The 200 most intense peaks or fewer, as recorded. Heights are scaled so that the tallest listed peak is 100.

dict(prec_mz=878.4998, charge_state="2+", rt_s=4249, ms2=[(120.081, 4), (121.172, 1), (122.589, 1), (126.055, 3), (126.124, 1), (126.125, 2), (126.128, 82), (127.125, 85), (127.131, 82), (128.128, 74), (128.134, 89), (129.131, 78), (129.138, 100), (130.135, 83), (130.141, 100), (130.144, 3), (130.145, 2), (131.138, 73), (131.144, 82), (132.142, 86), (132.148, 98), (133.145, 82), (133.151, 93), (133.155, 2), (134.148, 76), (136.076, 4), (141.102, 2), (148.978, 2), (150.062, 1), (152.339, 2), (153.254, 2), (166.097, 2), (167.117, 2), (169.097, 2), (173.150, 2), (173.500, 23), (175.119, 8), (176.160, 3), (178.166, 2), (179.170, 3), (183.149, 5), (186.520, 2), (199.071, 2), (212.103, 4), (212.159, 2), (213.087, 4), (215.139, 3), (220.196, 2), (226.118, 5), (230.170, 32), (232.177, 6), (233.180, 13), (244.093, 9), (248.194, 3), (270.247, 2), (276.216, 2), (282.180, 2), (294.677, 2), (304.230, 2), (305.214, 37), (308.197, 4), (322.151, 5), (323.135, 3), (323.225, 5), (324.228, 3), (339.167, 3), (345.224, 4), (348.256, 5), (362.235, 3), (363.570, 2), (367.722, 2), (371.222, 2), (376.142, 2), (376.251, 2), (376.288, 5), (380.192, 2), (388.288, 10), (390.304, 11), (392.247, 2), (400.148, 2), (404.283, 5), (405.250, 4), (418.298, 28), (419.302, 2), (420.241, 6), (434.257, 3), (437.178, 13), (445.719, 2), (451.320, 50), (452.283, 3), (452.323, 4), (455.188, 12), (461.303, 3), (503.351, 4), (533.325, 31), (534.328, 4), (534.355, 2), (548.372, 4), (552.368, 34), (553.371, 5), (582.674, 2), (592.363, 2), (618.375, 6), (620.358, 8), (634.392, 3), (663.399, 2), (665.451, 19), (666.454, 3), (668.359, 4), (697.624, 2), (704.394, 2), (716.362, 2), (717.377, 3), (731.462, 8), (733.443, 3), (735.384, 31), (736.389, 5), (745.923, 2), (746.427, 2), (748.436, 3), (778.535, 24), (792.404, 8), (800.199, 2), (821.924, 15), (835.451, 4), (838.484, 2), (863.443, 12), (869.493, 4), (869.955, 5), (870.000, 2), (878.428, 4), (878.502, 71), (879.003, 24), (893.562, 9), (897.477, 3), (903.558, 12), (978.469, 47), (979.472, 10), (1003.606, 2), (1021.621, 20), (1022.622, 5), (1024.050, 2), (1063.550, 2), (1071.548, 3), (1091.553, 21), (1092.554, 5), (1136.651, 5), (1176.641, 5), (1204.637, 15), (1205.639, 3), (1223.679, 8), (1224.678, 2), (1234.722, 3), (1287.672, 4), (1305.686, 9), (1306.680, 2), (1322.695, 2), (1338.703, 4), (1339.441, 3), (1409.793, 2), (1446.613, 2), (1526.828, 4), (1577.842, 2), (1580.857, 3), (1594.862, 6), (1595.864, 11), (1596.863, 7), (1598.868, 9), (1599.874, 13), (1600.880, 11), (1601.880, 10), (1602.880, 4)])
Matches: {"[+304.2071]-LDSDGADLLTK[+304.2071]": "confident"}
PTMs: a TMTpro tag on the N-terminus and a TMTpro tag on K11
Theoretical neutral mass: 1754.9911 Da
Precursor error: -3.5 ppm
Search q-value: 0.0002
Precursor neutral mass: 1754.985 Da
Fragment ions: {"126.124": "tag reporter", "126.125": "tag reporter", "126.128": "tag reporter", "127.125": "tag reporter", "127.131": "tag reporter", "128.128": "tag reporter", "128.134": "tag reporter", "129.131": "tag reporter", "129.138": "tag reporter", "130.135": "tag reporter", "130.141": "tag reporter", "130.144": "tag reporter", "130.145": "tag reporter", "131.138": "tag reporter", "131.144": "tag reporter", "132.142": "tag reporter", "132.148": "tag reporter", "133.145": "tag reporter", "133.151": "tag reporter", "133.155": "tag reporter", "134.148": "tag reporter", "215.139": "int. LT", "244.093": "int. DGA", "305.214": "whole tag", "390.304": "a1", "418.298": "b1", "419.302": "b1 M+1", "451.320": "y1", "452.323": "y1 M+1", "533.325": "b2", "534.328": "b2 M+1", "534.355": "y2-H2O", "552.368": "y2", "553.371": "y2 M+1", "592.363": "a3", "620.358": "b3", "665.451": "y3", "666.454": "y3 M+1", "717.377": "b4-H2O", "735.384": "b4", "736.389": "b4 M+1", "778.535": "y4", "792.404": "b5", "835.451": "a6", "863.443": "b6", "869.493": "parent-H2O²⁺", "870.000": "parent-H2O²⁺ M+1", "878.502": "parent²⁺", "879.003": "parent²⁺ M+1", "893.562": "y5", "978.469": "b7", "979.472": "b7 M+1", "1003.606": "y7-H2O", "1021.621": "y7", "1022.622": "y7 M+1", "1091.553": "b8", "1092.554": "b8 M+1", "1136.651": "y8", "1176.641": "a9", "1204.637": "b9", "1205.639": "b9 M+1", "1223.679": "y9", "1224.678": "y9 M+1", "1287.672": "b10-H2O", "1305.686": "b10", "1306.680": "b10 M+1", "1338.703": "y10"}

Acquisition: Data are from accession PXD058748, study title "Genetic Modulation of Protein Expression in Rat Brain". The sample derives from Rattus norvegicus. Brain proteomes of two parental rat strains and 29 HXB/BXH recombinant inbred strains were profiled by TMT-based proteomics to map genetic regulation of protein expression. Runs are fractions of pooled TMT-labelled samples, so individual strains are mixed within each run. The sample: material: whole brain. Digestion was done with trypsin. Spectra were acquired by HCD fragmentation; the instrument was Orbitrap Fusion.